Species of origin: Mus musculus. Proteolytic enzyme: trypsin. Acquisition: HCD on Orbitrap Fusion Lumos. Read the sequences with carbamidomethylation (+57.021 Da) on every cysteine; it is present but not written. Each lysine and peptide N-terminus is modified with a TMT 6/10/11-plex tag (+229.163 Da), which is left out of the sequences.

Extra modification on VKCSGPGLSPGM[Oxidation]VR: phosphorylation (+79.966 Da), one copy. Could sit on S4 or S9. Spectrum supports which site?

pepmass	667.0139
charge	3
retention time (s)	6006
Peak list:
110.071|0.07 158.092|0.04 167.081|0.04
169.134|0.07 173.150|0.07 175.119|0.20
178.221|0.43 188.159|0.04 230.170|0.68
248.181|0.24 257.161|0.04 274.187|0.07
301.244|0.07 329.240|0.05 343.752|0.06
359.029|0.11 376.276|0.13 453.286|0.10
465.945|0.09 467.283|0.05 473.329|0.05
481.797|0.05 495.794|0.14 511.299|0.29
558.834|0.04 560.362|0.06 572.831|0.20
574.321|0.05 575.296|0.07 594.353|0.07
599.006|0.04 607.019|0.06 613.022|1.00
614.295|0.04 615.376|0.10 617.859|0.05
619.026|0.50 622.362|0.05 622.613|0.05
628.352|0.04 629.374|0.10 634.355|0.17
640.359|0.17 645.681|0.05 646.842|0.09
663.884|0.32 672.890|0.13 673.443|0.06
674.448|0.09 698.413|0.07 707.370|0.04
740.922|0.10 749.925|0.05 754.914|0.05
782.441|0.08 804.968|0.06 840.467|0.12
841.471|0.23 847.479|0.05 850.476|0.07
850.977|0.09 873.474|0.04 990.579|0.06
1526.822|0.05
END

b5++ at 495.794, b7++ at 572.831 and b8++ at 629.374 will fit S9 but will not fit S4. The site is S9, that is, VKCSGPGLS[Phospho]PGM[Oxidation]VR.

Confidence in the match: confident
Fragment assignments: y1-NH3 (158.092), y1 (175.119), cleaved tag (230.170), y2-NH3 (257.161), y2 (274.187), a1 (301.244), b1 (329.240), b2++ (343.752), b4++ (467.283), b5++ (495.794), y5-CH4SO (511.299), b7++ (572.831), y5 (575.296), b8++ (629.374), precursor-H3PO4+++ (634.355), precursor-CH4SO+++ (645.681), b9-H3PO4++ (663.884), b11-H3PO4++ (740.922), b5 (990.579)